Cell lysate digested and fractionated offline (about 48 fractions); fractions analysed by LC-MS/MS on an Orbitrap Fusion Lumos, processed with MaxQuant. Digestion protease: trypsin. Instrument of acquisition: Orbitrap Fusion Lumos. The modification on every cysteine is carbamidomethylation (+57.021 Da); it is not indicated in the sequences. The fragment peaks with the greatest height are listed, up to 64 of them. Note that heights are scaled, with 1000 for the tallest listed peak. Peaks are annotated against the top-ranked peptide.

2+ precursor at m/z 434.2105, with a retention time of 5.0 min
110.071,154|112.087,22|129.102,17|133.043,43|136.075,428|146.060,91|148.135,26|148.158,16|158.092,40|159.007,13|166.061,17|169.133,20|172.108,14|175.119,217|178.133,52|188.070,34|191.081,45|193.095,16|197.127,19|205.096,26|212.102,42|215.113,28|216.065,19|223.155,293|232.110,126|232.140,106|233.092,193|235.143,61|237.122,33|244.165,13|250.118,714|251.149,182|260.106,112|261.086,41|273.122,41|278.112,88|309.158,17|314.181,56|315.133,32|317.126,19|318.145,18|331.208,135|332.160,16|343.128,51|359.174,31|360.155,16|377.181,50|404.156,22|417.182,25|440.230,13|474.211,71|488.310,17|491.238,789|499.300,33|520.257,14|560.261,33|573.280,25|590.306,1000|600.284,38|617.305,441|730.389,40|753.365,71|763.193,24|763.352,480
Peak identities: {"112.087": "imm. R-NH3", "133.043": "imm. C(cam)", "136.075": "imm. Y", "158.092": "y1-NH3", "175.119": "y1", "215.113": "y2-NH3", "232.140": "y2", "250.118": "a2", "260.106": "b2-H2O", "261.086": "b2-NH3", "278.112": "b2", "314.181": "y3-NH3", "317.126": "internal CVG", "331.208": "y3", "359.174": "b3-H2O", "360.155": "b3-NH3", "377.181": "b3", "474.211": "y4-NH3", "491.238": "y4", "573.280": "y5-NH3", "590.306": "y5", "753.365": "y6"}
Top hit: NYVCVGR (confident)
Mods: only the fixed ones
Molecular formula: C36H58N12O11S
Calculated monoisotopic mass: 866.4069 Da
Intensity explained: 59%
Residues the ladder does not order: none